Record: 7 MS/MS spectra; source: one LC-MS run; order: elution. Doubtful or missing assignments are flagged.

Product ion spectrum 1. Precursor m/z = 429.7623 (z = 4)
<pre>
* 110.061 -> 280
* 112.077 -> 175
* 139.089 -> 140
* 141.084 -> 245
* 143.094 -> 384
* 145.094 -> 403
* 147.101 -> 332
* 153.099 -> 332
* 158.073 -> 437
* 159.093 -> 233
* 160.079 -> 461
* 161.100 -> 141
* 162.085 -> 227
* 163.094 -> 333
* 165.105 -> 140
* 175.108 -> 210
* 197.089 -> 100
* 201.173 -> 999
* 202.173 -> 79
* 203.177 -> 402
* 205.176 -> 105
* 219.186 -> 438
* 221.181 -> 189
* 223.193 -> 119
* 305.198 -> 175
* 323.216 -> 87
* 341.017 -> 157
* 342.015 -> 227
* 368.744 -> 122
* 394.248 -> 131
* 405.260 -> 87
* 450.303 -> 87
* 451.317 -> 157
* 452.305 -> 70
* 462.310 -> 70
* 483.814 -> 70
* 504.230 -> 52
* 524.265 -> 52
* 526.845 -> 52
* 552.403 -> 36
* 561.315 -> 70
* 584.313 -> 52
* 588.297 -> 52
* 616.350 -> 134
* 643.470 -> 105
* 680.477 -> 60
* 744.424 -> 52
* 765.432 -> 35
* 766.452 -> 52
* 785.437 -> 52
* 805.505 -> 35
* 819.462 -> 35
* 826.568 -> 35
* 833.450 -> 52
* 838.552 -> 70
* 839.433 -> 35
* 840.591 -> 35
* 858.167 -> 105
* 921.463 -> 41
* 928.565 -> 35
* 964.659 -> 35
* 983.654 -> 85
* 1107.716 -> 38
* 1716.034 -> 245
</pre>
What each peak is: nothing assigned
Suggested sequence: unassigned

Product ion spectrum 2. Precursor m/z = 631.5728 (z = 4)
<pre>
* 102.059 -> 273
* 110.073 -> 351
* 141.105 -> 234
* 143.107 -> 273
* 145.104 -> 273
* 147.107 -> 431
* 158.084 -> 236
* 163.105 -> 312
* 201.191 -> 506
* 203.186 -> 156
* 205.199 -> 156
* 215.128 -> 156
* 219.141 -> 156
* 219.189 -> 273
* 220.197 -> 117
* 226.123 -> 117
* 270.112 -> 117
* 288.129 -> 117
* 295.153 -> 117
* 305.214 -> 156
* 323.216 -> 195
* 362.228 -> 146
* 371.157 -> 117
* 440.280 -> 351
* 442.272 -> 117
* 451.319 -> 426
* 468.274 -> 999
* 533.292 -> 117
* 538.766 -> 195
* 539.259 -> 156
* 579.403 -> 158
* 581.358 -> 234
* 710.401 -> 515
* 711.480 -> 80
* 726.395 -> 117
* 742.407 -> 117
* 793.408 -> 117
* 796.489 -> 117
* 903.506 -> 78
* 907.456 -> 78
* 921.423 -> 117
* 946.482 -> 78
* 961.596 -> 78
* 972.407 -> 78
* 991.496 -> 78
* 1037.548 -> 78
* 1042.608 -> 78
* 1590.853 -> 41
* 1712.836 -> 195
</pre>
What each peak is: y1 +K(itraq8) = 451.319; y11³⁺ = 539.259; y12 +P = 1712.836; y13²⁺ +T = 907.456; b1 +(itraq8)-Y = 468.274; b2 +L = 581.358; b3 +E = 710.401; a1 = 440.280; TPGD internal = 371.157; immonium H = 110.073; tag ion = 305.214
Suggested sequence: (itraq8)-YLETPGDENEHAHFQK(itraq8)
ID confidence: moderate
Other possibilities: n/a

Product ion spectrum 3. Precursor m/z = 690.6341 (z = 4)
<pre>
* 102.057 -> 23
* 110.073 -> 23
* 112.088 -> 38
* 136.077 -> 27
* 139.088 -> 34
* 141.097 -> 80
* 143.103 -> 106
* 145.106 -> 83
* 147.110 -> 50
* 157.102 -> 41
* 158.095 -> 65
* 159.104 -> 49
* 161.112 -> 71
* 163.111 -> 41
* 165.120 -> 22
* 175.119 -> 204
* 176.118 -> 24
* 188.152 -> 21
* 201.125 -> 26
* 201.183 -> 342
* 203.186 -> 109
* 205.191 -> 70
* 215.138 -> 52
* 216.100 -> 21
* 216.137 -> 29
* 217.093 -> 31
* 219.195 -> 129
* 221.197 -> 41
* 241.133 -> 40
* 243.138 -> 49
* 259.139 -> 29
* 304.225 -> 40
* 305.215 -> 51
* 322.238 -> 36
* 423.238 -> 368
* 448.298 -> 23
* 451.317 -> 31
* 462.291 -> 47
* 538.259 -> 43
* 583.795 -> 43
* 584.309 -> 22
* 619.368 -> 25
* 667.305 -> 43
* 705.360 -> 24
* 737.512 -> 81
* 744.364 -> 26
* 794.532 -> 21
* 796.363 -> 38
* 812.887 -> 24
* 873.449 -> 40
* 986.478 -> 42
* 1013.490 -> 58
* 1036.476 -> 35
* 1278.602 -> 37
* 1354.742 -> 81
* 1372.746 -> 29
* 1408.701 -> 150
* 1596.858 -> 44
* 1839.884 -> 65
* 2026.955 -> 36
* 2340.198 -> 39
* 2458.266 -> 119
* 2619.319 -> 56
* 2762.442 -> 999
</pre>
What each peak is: nothing assigned
Suggested sequence: no confident match

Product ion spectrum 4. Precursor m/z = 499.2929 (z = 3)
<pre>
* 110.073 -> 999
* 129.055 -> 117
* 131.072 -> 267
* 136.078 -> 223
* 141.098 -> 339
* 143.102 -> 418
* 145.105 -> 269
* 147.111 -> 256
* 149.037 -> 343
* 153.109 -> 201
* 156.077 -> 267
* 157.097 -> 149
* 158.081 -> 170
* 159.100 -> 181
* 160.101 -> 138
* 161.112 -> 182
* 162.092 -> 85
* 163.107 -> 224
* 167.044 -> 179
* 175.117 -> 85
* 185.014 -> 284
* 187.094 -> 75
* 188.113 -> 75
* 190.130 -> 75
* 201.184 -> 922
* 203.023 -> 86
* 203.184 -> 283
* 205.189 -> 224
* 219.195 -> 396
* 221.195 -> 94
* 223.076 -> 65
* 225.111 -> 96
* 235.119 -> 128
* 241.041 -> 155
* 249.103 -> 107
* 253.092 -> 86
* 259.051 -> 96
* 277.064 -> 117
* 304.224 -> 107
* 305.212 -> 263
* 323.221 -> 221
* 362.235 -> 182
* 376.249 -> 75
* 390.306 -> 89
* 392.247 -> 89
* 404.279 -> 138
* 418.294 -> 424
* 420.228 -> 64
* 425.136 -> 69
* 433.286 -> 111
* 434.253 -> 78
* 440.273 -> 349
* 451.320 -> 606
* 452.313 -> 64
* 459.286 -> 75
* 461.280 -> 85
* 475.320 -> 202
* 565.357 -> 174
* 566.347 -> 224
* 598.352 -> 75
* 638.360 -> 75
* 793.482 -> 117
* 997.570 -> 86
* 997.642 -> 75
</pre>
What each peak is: y1 +K(itraq8) = 451.320; y2 +D = 566.347; b1 +(itraq8)-L = 418.294; b2 +F = 565.357; b4 +LD = 793.482; a1 = 390.306; immonium H = 110.073; tag ion = 305.212
Suggested sequence: (itraq8)-LFLDHDK(itraq8)
ID confidence: moderate
Other possibilities: n/a

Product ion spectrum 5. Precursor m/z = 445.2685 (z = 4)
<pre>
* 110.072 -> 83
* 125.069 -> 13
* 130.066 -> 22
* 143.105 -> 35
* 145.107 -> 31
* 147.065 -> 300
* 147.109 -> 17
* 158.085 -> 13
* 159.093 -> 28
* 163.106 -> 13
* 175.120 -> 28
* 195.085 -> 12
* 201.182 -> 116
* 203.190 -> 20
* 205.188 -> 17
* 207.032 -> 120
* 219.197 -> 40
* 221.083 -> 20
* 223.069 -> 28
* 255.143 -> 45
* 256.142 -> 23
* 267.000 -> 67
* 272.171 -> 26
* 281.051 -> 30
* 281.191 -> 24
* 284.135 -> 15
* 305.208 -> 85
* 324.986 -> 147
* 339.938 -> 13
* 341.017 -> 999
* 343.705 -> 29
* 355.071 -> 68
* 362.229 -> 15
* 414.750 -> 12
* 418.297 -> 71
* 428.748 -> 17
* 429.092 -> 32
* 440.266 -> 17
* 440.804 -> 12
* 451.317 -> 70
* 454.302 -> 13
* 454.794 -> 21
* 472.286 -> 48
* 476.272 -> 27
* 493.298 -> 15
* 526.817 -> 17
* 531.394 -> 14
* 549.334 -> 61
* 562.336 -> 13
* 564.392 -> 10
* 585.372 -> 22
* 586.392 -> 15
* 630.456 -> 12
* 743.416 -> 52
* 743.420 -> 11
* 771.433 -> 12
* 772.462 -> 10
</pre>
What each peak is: y1 +K(itraq8) = 451.317; b1 +(itraq8)-L = 418.297; b2 +M = 549.334; b3²⁺ +H = 343.705; b4 +G = 743.416; b5²⁺ +I = 428.748; b7-H2O²⁺ = 526.817; immonium H = 110.072
Suggested sequence: (itraq8)-LMHGILTEQK(itraq8)
ID confidence: moderate
Other possibilities: n/a

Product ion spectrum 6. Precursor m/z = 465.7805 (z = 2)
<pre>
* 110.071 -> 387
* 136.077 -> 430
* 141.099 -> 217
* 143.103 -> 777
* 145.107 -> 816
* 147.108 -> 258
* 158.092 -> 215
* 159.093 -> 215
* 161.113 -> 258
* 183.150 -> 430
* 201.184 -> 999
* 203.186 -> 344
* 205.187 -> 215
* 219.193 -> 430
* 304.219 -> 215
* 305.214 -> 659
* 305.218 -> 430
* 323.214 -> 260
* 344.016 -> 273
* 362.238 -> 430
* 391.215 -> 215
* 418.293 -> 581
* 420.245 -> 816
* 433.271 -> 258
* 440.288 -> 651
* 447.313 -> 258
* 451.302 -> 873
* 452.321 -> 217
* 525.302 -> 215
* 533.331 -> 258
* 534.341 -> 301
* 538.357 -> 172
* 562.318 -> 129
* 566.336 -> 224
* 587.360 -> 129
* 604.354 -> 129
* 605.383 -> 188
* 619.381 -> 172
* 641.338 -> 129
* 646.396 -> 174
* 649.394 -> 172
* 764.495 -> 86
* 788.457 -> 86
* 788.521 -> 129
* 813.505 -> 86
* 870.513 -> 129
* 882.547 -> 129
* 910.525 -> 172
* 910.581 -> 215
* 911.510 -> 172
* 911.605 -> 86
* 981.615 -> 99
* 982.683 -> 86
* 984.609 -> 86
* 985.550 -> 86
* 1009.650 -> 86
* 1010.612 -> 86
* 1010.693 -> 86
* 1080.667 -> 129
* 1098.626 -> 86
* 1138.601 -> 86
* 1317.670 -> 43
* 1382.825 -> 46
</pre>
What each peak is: nothing assigned
Suggested sequence: unknown

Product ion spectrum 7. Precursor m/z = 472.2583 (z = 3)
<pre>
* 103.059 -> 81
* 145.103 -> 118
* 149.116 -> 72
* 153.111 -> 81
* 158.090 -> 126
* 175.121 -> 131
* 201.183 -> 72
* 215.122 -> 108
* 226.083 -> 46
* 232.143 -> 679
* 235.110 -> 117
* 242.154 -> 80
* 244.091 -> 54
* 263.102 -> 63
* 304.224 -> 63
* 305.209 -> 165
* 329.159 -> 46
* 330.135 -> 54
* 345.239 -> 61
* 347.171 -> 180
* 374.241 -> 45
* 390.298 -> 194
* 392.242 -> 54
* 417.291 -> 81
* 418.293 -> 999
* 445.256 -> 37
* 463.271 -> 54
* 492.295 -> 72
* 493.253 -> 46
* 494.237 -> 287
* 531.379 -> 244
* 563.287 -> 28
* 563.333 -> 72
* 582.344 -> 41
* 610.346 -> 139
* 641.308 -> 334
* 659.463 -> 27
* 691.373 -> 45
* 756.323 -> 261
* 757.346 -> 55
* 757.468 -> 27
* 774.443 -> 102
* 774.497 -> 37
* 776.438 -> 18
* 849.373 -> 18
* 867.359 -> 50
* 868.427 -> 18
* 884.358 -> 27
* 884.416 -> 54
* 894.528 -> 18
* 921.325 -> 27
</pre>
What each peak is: nothing assigned
Suggested sequence: unknown

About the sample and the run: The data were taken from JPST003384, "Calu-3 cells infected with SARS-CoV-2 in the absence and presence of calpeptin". Derived from Homo sapiens. Recorded for this sample: strain: Calu-3; material: cells. The enzyme used for digestion was trypsin. Instrument: TripleTOF 5600.